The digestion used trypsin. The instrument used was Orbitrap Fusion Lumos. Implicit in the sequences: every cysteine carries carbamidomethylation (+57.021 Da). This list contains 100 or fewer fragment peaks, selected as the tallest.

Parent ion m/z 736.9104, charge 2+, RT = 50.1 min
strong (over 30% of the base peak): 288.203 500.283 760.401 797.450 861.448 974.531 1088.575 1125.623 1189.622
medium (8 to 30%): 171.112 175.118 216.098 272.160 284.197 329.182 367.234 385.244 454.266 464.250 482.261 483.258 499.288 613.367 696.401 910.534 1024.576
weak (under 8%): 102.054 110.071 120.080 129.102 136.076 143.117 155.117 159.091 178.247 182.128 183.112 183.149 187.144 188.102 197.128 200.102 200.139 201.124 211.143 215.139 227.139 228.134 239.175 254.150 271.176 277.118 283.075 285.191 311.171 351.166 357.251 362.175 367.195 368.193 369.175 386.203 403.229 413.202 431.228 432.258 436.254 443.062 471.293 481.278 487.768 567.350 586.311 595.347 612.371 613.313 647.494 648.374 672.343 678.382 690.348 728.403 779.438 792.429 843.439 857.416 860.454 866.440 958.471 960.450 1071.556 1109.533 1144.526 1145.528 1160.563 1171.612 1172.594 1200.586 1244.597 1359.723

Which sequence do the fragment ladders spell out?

Taking the precursor at m/z 736.9104 with its charge of 2+, we get a neutral mass of 1471.806 Da.

y series, read from the C-terminus, starting from water plus a proton (19.018):
y1 175.118: +156.100 = R
y2 288.203: +113.085 = L/I
y3 403.229: +115.026 = D
y4 500.283: +97.054 = P
y5 613.367: +113.084 = L/I
y6 760.401: +147.034 = M(+15.99)
y7 861.448: +101.047 = T
y8 974.531: +113.083 = L/I
y9 1088.575: +114.044 = N
y10 1189.622: +101.047 = T
y12 1359.723: +170.101 = maybe A + V, or G + L/I; order not shown
The last y ion falls 113.09 short of MH+, which corresponds to L/I

b ladder (N-terminus first), start = proton (1.007):
b2 171.112: +170.105 = maybe A + V, or G + L/I; order not shown
b3 284.197: +113.085 = L/I
b4 385.244: +101.047 = T
b5 499.288: +114.044 = N
b6 612.371: +113.083 = L/I
b8 860.454: +248.083 = maybe M(+15.99) + T; order not shown

Given the precursor mass, the b ion at 171.112 and the y ion at 1359.723 break bonds that are 57.01 apart: G

Calculated mass 1471.807 Da; matched peptide LGITNLTM[Oxidation]LPDLR. The mass differences alone cannot distinguish L from I.

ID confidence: secure
Fragment assignments: {"175.118": "y1", "288.203": "y2", "403.229": "y3", "500.283": "y4", "613.367": "y5", "760.401": "y6", "861.448": "y7", "431.228": "y7++", "974.531": "y8", "487.768": "y8++", "1088.575": "y9", "1189.622": "y10", "1359.723": "y12", "171.112": "b2", "284.197": "b3", "385.244": "b4", "499.288": "b5", "612.371": "b6", "860.454": "b8", "271.176": "y2-NH3", "386.203": "y3-NH3", "483.258": "y4-NH3", "696.401": "y6-CH4SO", "797.450": "y7-CH4SO", "910.534": "y8-CH4SO", "1024.576": "y9-CH4SO", "1071.556": "y9-NH3", "1125.623": "y10-CH4SO", "1171.612": "y10-H2O", "1172.594": "y10-NH3", "586.311": "y10-H2O++", "367.234": "b4-H2O", "481.278": "b5-H2O", "482.261": "b5-NH3", "595.347": "b6-NH3", "143.117": "a2", "357.251": "a4", "471.293": "a5", "728.403": "p-NH3++", "183.149": "int. LP-CO", "187.144": "int. IT-CO", "188.102": "int. TN-CO", "197.128": "int. IT-H2O", "200.139": "int. NL-CO", "211.143": "int. LP", "215.139": "int. IT", "216.098": "int. TN", "228.134": "int. NL", "254.150": "int. GIT-H2O", "272.160": "int. GIT", "311.171": "int. ITN-H2O", "329.182": "int. ITN", "362.175": "int. LTM[Oxidation]"}